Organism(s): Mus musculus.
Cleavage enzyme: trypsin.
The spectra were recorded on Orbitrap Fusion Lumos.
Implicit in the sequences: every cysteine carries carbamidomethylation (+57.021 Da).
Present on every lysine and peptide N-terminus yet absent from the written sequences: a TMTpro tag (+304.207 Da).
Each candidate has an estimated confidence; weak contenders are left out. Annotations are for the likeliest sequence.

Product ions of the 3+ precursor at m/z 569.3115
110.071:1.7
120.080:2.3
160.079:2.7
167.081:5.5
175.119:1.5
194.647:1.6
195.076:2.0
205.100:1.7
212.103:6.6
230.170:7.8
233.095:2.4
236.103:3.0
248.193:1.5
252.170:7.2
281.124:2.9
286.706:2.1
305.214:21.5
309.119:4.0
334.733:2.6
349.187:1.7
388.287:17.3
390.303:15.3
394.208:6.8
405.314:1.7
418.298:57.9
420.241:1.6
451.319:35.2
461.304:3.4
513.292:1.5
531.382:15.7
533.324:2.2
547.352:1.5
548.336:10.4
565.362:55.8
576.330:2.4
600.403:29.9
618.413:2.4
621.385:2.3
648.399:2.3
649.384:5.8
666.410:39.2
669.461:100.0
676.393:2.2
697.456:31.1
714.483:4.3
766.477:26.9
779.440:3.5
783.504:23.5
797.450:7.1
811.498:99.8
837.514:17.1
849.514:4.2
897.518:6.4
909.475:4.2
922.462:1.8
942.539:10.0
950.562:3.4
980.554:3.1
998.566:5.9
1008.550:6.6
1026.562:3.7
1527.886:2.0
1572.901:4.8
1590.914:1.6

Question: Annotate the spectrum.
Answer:
y(1): 451.319
y(2): 565.362
y(3): 666.410
y(4): 797.450
y(6): 1008.550
b(1): 418.298
b(2): 531.382
b(5): 909.475
y(2)-H2O: 547.352
y(2)-NH3: 548.336
y(3)-H2O: 648.399
y(3)-NH3: 649.384
y(4)-H2O: 779.440
b(3)-H3PO4: 600.403
b(4)-H3PO4: 697.456
b(5)-H3PO4: 811.498
b(6)-H3PO4: 942.539
a(1): 390.303
int(MT-CO): 205.100
int(PN): 212.103
int(MT): 233.095
whole tag: 305.214

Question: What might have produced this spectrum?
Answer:
1. ILS[+79.9663]PNMTNK (confidence 99%)

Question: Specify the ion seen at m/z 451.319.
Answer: Ion: y(1). m/z: 451.319. Corresponds to the last residue (K), charge 1+.